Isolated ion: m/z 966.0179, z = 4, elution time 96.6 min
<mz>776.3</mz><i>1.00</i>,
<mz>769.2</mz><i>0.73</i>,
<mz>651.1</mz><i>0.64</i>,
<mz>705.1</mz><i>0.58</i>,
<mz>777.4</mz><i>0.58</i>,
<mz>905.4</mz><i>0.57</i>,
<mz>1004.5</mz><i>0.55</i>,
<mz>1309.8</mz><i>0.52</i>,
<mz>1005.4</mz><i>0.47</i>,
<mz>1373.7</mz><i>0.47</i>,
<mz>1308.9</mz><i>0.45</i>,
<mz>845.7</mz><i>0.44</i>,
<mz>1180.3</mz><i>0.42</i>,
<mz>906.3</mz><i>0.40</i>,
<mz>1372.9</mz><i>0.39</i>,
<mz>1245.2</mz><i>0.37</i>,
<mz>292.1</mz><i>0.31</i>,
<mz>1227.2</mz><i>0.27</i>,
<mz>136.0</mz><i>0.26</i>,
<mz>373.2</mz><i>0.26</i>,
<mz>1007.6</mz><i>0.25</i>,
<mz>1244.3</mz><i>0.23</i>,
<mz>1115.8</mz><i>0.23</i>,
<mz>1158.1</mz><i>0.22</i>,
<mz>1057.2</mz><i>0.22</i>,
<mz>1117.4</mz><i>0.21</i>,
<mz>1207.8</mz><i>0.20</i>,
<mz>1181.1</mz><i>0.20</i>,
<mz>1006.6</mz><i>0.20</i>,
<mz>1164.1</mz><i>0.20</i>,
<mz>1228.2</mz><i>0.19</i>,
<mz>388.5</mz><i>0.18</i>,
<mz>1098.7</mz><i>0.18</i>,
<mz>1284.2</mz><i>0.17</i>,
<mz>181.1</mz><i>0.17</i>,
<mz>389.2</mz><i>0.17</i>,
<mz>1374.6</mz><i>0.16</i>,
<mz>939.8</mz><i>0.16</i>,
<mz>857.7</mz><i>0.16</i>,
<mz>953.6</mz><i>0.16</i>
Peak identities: 136.0 -> Imm-Y | 292.1 -> b2 | 388.5 -> y8²⁺ | 389.2 -> b3 | 651.1 -> b12²⁺ or y18³⁺ | 776.3 -> y8 | 777.4 -> y8 isotope | 905.4 -> y9 | 906.3 -> y9 isotope | 1004.5 -> y10 | 1117.4 -> y11 | 1244.3 -> b22²⁺ | 1308.9 -> b23²⁺ | 1372.9 -> b24²⁺
First choice: YQPFKPLSIGGIIILRDTSEEEEQLVEPVAAHGPK, fairly confident
Modifications: none | Chemical formula: C175H278N44O54 | Monoisotopic mass: 3860.0360 Da | Intensity explained: 44% | Cleavages seen: 8 of 34 | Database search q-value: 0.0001 | Stretches of unproven order: Y1-Q2, F4-E22, P28-K35

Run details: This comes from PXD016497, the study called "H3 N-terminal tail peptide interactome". The sample was sourced from Xenopus laevis. The peptides result from digestion with trypsin. Recorded with HCD fragmentation (instrument: Orbitrap Fusion). Expect fragment mass errors of up to 0.5 m/z.